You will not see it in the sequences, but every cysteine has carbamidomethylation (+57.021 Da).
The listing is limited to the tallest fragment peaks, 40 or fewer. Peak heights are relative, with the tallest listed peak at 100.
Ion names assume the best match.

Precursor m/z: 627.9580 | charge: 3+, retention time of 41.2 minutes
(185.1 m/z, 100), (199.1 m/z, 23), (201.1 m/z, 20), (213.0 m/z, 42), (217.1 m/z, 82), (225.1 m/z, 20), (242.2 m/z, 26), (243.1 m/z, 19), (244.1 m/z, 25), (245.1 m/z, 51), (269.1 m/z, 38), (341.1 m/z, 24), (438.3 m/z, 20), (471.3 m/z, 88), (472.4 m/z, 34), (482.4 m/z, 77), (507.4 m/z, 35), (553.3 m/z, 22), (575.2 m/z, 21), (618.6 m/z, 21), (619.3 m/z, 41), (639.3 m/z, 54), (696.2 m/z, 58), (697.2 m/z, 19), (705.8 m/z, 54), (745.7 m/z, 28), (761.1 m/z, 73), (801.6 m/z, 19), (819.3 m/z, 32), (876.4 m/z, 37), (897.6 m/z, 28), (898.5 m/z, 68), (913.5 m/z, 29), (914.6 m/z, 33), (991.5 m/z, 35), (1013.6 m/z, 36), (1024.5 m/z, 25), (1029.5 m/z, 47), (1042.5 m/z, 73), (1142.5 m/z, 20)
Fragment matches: 185.1 [y(1)] | 217.1 [a(2)] | 482.4 [y(4)] | 705.8 [y(11)^2+] | 245.1 [b(2)] | 619.3 [y(5)] | 876.4 [y(7)] | 991.5 [y(8)] | 819.3 [y(13)^2+]
Sequence: MLVQCMQDQEHPSIR(+10) (99%)
Modified residues: a heavy SILAC label on R15
Explained intensity: 32%
Species: Homo sapiens
Order not fixed by the main ion series: M1-L2, V3-Q4, C5-Q7, Q9-E10, P12-I14

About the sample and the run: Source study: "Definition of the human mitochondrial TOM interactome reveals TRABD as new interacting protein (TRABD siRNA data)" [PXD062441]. The sample was obtained from Homo sapiens. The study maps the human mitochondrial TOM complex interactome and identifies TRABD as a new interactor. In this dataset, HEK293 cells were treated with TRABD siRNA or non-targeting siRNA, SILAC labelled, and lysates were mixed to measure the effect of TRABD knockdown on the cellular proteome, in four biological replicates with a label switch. Experimental condition: strain: HEK293 Flp-In T-REx; material: whole cell lysate; medium: SILAC DMEM high glucose with 10% dialyzed FBS; time: 72 h after siRNA transfection; silac mix: TRABD siRNA versus non-targeting siRNA. Proteins were proteolysed with trypsin. How were the spectra acquired? On Orbitrap Ascend, using HCD. MS2 resolution: low (0.5 m/z tolerance).